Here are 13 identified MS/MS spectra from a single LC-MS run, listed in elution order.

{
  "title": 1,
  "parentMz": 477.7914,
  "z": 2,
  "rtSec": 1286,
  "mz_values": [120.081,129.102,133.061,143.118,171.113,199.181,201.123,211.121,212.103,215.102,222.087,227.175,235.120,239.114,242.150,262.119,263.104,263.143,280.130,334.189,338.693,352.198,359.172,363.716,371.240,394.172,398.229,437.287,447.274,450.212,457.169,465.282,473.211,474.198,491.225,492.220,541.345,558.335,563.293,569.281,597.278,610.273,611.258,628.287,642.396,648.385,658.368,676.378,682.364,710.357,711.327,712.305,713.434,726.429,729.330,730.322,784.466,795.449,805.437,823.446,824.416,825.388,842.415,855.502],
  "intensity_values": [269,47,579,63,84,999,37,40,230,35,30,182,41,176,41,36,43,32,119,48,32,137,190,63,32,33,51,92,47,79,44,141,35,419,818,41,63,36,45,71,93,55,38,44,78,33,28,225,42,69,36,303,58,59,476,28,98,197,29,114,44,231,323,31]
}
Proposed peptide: VAAATGLPVR
Estimated confidence: high
Next best: none
Modified residues: none; Bond coverage: 6 of 9
Ions assigned: a2 143.118 | b2 171.113 | b3 242.150 | y3 371.240 | y5 541.345 | y6 642.396 | y7 713.434 | y8 784.466 | y9 855.502

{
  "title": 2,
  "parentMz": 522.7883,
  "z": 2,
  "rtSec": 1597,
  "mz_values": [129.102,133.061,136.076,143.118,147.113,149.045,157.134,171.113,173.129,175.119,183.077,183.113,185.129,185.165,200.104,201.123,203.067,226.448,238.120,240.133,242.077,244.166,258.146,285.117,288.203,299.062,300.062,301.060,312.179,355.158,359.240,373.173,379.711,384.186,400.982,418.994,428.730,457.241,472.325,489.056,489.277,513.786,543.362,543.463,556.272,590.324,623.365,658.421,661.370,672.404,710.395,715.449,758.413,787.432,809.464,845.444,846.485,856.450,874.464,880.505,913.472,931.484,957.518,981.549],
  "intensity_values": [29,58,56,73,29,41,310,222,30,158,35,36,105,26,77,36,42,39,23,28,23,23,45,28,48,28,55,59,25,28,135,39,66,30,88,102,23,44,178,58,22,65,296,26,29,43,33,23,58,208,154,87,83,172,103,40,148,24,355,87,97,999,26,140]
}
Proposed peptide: IGSDEALALR
Estimated confidence: very high
Next best: none
Modified residues: none; Bond coverage: 9 of 9
Ions assigned: a2 143.118 | b2 171.113 | y1 175.119 | internal SD 203.067 | b3-H2O 240.133 | b3 258.146 | y2 288.203 | b4-H2O 355.158 | y3 359.240 | b4 373.173 | y8-H2O²⁺ 428.730 | y9-H2O²⁺ 457.241 | y4 472.325 | prec-H2O²⁺ 513.786 | y5 543.362 | y6 672.404 | y7 787.432 | y8-H2O 856.450 | y8 874.464 | y9-H2O 913.472 | y9 931.484
Probably co-isolated: AIGSGTVTAVSTPIHR (3+), giving b2 185.129 | y2 312.179 | y5 623.365 | y6 710.395 | y7 809.464 | y8 880.505 | y9 981.549

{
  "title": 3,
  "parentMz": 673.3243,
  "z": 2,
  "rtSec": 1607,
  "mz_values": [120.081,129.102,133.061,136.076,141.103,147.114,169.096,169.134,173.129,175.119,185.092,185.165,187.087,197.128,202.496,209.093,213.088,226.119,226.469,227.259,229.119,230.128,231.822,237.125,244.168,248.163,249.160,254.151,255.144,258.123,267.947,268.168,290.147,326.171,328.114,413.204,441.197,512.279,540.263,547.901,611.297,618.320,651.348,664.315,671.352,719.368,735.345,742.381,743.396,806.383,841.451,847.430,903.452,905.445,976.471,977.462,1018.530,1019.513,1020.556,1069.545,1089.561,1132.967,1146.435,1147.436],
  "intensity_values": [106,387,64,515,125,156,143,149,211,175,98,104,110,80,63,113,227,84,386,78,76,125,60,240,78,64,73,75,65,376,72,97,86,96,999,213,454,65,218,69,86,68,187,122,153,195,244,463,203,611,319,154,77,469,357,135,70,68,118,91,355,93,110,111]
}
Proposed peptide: DPDLVAAM(+15.99)DQVR
Estimated confidence: very high
Next best: none
Modified residues: oxidation on M8; Bond coverage: 7 of 11
Ions assigned: y1 175.119 | a2 185.092 | b2 213.088 | internal PDL 326.171 | b3 328.114 | a4 413.204 | b4 441.197 | b5 540.263 | b6 611.297 | y5 664.315 | y6 735.345 | y7-CH4SO 742.381 | y7 806.383 | y8-CH4SO 841.451 | y8 905.445 | y9 1018.530

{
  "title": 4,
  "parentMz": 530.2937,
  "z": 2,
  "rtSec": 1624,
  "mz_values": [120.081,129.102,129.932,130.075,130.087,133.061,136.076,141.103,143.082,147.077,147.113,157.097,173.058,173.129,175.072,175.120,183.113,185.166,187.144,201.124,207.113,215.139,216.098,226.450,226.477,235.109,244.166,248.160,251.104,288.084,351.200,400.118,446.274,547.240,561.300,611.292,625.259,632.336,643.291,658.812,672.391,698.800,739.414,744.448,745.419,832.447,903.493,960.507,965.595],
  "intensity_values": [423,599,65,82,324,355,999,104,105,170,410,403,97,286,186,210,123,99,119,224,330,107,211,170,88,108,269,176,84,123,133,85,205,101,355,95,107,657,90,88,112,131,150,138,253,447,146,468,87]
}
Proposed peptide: VGASLADSLAR
Estimated confidence: very high
Next best: none
Modified residues: none; Bond coverage: 8 of 10
Ions assigned: a2 129.102 | b2 157.097 | y1 175.120 | internal GAS 216.098 | y4 446.274 | y5 561.300 | y6 632.336 | y7 745.419 | y8 832.447 | y9 903.493 | y10 960.507

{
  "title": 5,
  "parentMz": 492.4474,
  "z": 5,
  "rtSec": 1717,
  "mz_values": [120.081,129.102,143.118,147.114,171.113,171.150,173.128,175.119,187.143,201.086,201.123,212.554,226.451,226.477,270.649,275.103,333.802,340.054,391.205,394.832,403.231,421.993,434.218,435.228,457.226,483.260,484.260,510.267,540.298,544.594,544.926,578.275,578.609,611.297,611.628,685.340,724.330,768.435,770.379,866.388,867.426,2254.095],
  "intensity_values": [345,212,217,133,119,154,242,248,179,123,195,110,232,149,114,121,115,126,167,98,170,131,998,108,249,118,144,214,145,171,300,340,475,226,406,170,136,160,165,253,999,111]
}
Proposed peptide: VAQGATVVTFDHEHVPTEHLDR
Estimated confidence: high
Next best: none
Modified residues: none; Bond coverage: 10 of 21
Ions assigned: imm(F) 120.081 | a2 143.118 | b2 171.113 | internal TV-CO 173.128 | y1 175.119 | internal TV 201.123 | y4²⁺ 270.649 | y3 403.231 | y7²⁺ 434.218 | y11³⁺ 457.226 | b6-H2O 510.267 | y13³⁺ 544.594 | y13³⁺ isotope 544.926 | y14³⁺ 578.275 | y14³⁺ isotope 578.609 | y15³⁺ 611.297 | y15³⁺ isotope 611.628 | y11²⁺ 685.340 | y6 770.379 | y7 867.426

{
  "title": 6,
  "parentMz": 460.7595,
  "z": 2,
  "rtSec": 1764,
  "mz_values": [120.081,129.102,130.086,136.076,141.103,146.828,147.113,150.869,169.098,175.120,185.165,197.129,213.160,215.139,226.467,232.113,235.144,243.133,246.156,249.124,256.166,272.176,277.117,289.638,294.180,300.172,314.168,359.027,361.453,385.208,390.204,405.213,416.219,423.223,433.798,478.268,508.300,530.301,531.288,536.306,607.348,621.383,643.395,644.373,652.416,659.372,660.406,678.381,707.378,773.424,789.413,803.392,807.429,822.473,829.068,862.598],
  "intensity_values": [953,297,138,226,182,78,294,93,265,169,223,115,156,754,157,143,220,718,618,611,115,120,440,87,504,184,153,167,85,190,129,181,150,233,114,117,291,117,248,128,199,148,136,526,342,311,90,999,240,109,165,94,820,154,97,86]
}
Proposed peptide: IEAALEFK
Estimated confidence: very high
Next best: none
Modified residues: none; Bond coverage: 7 of 7
Ions assigned: imm(F) 120.081 | y1-H2O 129.102 | y1-NH3 130.086 | y1 147.113 | a2 215.139 | b2 243.133 | internal EF-CO 249.124 | internal AAL 256.166 | internal EF 277.117 | y2 294.180 | b3 314.168 | b4 385.208 | internal LEF 390.204 | y3-H2O 405.213 | y3 423.223 | y4 536.306 | y5 607.348 | y6 678.381 | y7-H2O 789.413 | y7 807.429

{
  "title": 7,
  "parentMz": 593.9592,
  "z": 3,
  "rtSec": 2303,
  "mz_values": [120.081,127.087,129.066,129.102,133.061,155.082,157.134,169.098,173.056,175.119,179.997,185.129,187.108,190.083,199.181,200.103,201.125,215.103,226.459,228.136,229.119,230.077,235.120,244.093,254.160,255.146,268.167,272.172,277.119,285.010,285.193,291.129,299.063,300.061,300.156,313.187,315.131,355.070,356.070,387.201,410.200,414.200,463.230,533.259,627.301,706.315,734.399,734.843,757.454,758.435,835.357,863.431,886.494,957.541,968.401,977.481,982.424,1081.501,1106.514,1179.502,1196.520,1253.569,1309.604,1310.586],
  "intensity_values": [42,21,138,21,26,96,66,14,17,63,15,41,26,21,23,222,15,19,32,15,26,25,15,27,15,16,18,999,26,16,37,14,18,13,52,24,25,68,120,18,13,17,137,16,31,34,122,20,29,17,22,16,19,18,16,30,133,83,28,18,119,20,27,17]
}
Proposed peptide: GAALDVFENEPHIDPR
Estimated confidence: very high
Next best: none
Modified residues: none; Bond coverage: 11 of 15
Ions assigned: imm(F) 120.081 | b2 129.066 | internal AL-CO 157.134 | y1 175.119 | internal AL 185.129 | internal DV-CO 187.108 | b3 200.103 | internal LD-CO 201.125 | internal DV 215.103 | internal LD 229.119 | internal PH 235.120 | internal EN 244.093 | y2-H2O 254.160 | y2-NH3 255.146 | y2 272.172 | internal FE 277.119 | a4 285.193 | internal ALD 300.156 | b4 313.187 | y3 387.201 | b5-H2O 410.200 | internal PHID 463.230 | y10²⁺ 627.301 | y6 734.399 | y7 863.431 | y8 977.481 | y9 1106.514

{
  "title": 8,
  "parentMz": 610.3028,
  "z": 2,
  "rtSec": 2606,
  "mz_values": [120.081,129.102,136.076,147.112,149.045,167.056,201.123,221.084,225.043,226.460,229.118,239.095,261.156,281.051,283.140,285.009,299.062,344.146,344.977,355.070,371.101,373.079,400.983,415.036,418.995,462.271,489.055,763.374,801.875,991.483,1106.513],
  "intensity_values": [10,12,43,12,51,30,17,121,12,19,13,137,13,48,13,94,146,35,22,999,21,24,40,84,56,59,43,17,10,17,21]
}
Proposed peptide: IDDLWDPAFK
Estimated confidence: high
Next best: none
Modified residues: none; Bond coverage: 6 of 9
Ions assigned: imm(F) 120.081 | y1-H2O 129.102 | y1 147.112 | a2 201.123 | b2 229.118 | b3 344.146 | y4 462.271 | y6 763.374 | y8 991.483 | y9 1106.513

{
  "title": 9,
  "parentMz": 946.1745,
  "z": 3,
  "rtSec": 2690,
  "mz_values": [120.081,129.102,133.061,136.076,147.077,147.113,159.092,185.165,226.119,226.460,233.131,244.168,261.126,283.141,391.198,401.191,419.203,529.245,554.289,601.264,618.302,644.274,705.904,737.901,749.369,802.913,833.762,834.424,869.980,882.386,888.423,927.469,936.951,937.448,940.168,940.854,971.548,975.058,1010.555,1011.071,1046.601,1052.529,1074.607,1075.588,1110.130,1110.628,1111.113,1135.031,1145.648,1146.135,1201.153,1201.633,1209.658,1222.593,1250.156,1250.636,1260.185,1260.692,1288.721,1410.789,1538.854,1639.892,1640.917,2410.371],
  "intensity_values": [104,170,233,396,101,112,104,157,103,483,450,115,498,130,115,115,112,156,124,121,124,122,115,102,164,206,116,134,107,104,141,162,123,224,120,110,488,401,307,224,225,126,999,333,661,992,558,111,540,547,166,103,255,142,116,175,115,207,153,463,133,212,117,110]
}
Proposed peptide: M(+15.99)LGTQAAGAAPLVTGAPVKDPETIATAIR
Estimated confidence: high
Next best: none
Modified residues: oxidation on M1; Bond coverage: 13 of 28
Ions assigned: internal GAP 226.119 | a2 233.131 | b2 261.126 | a4 391.198 | b4-H2O 401.191 | b4 419.203 | b5-H2O 529.245 | b6-CH4SO 554.289 | b6-NH3 601.264 | b6 618.302 | y13²⁺ 705.904 | y17²⁺ 869.980 | b10 888.423 | prec-H2O³⁺ 940.168 | y9 971.548 | y19²⁺ 975.058 | y20²⁺ 1010.555 | y22²⁺ 1074.607 | y23²⁺ 1110.130 | y23²⁺ isotope 1110.628 | y24²⁺ 1145.648 | y25-NH3²⁺ 1201.153 | y25²⁺ 1209.658 | y26²⁺ 1260.185 | y26²⁺ isotope 1260.692 | y27²⁺ 1288.721 | y13 1410.789 | y15 1538.854 | y16 1639.892

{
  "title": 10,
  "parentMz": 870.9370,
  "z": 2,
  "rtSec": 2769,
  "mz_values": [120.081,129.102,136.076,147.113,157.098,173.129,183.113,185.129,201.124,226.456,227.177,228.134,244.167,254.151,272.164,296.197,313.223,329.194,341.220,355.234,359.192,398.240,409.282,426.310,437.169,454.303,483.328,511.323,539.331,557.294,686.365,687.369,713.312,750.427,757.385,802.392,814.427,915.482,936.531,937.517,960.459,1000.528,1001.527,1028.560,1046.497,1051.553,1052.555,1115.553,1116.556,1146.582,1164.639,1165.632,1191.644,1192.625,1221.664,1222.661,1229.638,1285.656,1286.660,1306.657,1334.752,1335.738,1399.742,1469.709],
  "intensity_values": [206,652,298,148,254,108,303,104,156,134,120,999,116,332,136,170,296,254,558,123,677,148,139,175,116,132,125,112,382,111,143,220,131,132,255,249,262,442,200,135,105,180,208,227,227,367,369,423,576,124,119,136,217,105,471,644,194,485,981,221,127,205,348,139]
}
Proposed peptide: ISAYDYILDSQIPDK
Estimated confidence: very high
Next best: none
Modified residues: none; Bond coverage: 10 of 14
Ions assigned: y1-H2O 129.102 | imm(Y) 136.076 | y1 147.113 | a2 173.129 | b2-H2O 183.113 | b2 201.124 | a3 244.167 | b3-H2O 254.151 | b3 272.164 | y3 359.192 | internal SAYD 437.169 | y6 687.369 | b6 713.312 | y7 802.392 | y8 915.482 | y9 1028.560 | y10 1191.644 | y11 1306.657 | y12 1469.709
Probably co-isolated: GVALLGIDSVQM(+15.99)PIGPR (2+), giving b2 157.098 | b3 228.134 | y3 329.194 | b4 341.220 | b5 454.303 | b6 511.323 | y5 539.331 | y6 686.365 | y7 814.427 | y9 1000.528 | y10 1115.553 | y12 1285.656

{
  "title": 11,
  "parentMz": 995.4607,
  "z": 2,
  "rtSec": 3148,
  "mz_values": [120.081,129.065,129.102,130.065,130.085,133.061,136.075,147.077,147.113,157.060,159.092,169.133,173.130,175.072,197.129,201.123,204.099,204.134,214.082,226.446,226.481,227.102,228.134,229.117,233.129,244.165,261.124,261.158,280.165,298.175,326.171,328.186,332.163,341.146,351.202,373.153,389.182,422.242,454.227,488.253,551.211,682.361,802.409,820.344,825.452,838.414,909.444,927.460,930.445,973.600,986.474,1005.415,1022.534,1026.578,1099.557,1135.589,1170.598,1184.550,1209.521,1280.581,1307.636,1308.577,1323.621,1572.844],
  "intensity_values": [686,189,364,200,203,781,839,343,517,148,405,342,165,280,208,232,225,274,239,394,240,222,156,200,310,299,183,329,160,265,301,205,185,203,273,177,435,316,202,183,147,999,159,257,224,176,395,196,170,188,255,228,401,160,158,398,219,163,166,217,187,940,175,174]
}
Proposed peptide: (-17.03)-QGFGFYHANFGVPYAFGK
Estimated confidence: high
Next best: none
Modified residues: cyclisation to pyroglutamate on the N-terminus; Bond coverage: 11 of 17
Ions assigned: imm(F) 120.081 | y1-H2O 129.102 | y1-NH3 130.085 | imm(Y) 136.075 | y1 147.113 | y2 204.134 | internal PYA 332.163 | y3 351.202 | b4 373.153 | y4 422.242 | y6 682.361 | b7 820.344 | prec-H2O²⁺ 986.474 | b9 1005.415 | y10 1099.557 | y11 1170.598 | b11 1209.521 | a12 1280.581 | y12 1307.636 | b12 1308.577

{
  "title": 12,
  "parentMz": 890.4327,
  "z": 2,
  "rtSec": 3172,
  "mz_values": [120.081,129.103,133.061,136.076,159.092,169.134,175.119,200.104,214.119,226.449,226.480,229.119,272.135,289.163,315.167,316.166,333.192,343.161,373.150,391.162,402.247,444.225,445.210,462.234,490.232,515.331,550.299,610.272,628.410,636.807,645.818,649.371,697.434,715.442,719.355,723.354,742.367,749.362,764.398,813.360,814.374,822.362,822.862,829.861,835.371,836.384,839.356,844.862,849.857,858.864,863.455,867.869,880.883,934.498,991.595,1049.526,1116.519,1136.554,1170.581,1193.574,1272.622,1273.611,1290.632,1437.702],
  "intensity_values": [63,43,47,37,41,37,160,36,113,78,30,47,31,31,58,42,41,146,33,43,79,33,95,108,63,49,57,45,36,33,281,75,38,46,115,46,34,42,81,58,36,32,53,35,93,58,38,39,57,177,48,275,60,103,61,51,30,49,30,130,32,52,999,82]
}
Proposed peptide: GGVEFPGSDAVDVLFDR
Estimated confidence: very high
Next best: none
Modified residues: none; Bond coverage: 12 of 16
Ions assigned: imm(F) 120.081 | y1 175.119 | b3 214.119 | internal VE 229.119 | y2-H2O 272.135 | a4 315.167 | b4 343.161 | a5 462.234 | b5 490.232 | y4 550.299 | y12²⁺ 645.818 | y5 649.371 | y13²⁺ 719.355 | y6 764.398 | y7 863.455 | y8 934.498 | y9 1049.526 | y10 1136.554 | y11 1193.574 | y12-H2O 1272.622 | y12-NH3 1273.611 | y12 1290.632 | y13 1437.702

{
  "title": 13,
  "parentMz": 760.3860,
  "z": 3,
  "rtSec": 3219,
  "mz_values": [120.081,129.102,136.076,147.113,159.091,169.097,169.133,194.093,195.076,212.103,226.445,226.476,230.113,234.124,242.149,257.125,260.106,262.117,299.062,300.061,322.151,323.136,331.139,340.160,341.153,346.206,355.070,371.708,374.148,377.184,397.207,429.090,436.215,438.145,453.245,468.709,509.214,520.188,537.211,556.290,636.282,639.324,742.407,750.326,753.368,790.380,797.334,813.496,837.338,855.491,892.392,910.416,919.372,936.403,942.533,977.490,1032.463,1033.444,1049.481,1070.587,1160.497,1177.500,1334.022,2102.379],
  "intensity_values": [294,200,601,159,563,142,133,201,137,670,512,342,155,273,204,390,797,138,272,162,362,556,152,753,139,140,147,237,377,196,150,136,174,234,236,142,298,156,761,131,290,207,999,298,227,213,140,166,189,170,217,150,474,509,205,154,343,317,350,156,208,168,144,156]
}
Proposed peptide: NFSYGLDLPAMGASLPALDAGAK
Estimated confidence: high
Next best: none
Modified residues: none; Bond coverage: 9 of 22
Ions assigned: imm(F) 120.081 | y1-H2O 129.102 | imm(Y) 136.076 | y1 147.113 | a2 234.124 | internal AMG 260.106 | b2 262.117 | b3-H2O 331.139 | y4 346.206 | y8²⁺ 371.708 | internal DLPA 397.207 | y8 742.407 | b7 797.334 | y9 855.491 | b8 910.416 | y10 942.533 | y12 1070.587

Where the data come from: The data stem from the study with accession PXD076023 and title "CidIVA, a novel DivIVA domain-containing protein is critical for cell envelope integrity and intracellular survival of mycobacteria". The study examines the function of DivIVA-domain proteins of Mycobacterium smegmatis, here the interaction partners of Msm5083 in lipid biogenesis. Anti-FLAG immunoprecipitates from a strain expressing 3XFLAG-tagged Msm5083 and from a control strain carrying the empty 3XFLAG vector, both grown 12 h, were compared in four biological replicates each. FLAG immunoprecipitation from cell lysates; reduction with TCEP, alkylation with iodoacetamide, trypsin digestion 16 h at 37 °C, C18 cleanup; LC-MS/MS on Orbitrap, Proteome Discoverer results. Conditions of this sample: organism: Mycobacterium smegmatis; material: cell lysate immunoprecipitate; treatment: anti-FLAG pull-down; time: 12 h growth. The protease here was trypsin. Instrument: orbitrap (fragmentation by HCD).